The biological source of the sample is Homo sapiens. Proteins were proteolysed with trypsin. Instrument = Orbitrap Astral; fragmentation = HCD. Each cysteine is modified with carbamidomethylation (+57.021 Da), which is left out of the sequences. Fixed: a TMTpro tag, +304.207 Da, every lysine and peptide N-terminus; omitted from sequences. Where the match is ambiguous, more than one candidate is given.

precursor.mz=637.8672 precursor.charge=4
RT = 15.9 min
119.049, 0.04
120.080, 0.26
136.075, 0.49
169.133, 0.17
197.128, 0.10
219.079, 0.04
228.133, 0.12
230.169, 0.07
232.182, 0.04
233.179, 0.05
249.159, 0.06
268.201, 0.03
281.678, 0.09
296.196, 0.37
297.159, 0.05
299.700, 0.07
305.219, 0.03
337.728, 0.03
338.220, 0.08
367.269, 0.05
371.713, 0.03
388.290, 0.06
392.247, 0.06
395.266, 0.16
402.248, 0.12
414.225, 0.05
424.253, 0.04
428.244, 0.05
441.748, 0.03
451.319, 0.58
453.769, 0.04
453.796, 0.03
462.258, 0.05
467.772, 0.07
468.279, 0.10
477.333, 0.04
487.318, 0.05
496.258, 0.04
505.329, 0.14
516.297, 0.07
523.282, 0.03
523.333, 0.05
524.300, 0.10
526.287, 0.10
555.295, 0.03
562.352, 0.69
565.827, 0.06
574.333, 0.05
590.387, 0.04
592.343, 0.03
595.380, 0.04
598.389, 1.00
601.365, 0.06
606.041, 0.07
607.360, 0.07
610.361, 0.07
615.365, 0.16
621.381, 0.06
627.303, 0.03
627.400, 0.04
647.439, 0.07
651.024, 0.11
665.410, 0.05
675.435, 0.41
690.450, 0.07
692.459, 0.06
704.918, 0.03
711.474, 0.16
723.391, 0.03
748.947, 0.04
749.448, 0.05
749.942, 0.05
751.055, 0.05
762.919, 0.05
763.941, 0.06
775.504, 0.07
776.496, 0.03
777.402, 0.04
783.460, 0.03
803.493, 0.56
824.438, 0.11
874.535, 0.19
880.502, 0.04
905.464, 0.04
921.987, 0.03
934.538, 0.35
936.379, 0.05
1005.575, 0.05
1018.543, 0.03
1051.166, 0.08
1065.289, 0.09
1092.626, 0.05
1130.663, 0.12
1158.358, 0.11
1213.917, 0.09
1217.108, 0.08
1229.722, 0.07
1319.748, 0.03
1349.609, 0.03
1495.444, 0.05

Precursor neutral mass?
It is 2547.440 Da, since (m/z − 1.00728) × 4 gives that value.

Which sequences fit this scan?
1. SLGLQMPVVVQSMYIFK (confidence 0.99)

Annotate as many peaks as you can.
- 120.080: imm F
- 136.075: imm Y
- 169.133: PV-CO internal
- 197.128: PV internal
- 219.079: SM internal
- 228.133: VQ internal
- 296.196: PVV internal
- 299.700: y2++
- 392.247: b1+
- 395.266: PVVV internal
- 451.319: y1+
- 477.333: a2+
- 487.318: b2-H2O+
- 505.329: b2+
- 562.352: b3+
- 598.389: y2+
- 610.361: PVVVQS internal
- 647.439: a4+
- 675.435: b4+
- 711.474: y3+
- 775.504: a5+
- 803.493: b5+
- 874.535: y4+
- 934.538: b6+
- 1005.575: y5+
- 1130.663: b8+
- 1229.722: b9+
- 1319.748: y8+